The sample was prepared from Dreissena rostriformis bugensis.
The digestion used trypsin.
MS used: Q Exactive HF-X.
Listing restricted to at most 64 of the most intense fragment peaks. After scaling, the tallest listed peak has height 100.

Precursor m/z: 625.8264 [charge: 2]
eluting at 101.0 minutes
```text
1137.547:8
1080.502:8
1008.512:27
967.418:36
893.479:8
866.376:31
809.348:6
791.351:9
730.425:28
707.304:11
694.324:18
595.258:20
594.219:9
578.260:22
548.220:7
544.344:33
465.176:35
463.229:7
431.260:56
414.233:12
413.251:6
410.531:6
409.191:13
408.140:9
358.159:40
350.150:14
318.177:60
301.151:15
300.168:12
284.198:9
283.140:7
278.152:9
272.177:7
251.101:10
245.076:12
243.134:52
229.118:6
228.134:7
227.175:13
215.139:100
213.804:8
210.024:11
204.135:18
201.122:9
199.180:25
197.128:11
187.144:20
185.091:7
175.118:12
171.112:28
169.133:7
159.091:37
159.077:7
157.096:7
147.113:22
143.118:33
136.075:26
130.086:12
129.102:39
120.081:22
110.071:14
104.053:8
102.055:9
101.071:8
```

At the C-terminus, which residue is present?
That is lysine (K).

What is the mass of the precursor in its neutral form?
By the relation M = (m/z − 1.00728) × 2, M is 1249.638 Da.

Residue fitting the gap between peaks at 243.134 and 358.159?
Difference 115.025, in line with aspartate (D) (residue mass 115.027).

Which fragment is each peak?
{"147.113": "y(1)", "204.135": "y(2)", "318.177": "y(3)", "431.260": "y(4)", "544.344": "y(5)", "730.425": "y(6)", "893.479": "y(7)", "1008.512": "y(8)", "1137.547": "y(9)", "243.134": "b(2)", "358.159": "b(3)", "707.304": "b(5)", "129.102": "y(1)-H2O", "130.086": "y(1)-NH3", "300.168": "y(3)-H2O", "301.151": "y(3)-NH3", "413.251": "y(4)-H2O", "414.233": "y(4)-NH3", "215.139": "a(2)", "199.180": "int(II-CO)", "227.175": "int(II)", "228.134": "int(IN)", "245.076": "int(ED)", "350.150": "int(YW)", "408.140": "int(EDY)", "465.176": "int(DYW)", "578.260": "int(DYWI)", "594.219": "int(EDYW)", "102.055": "immonium E", "136.075": "immonium Y", "159.091": "immonium W"}

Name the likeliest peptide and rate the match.
1. IEDYWIINGK (0.99)

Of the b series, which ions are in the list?
b2, b3 and b5.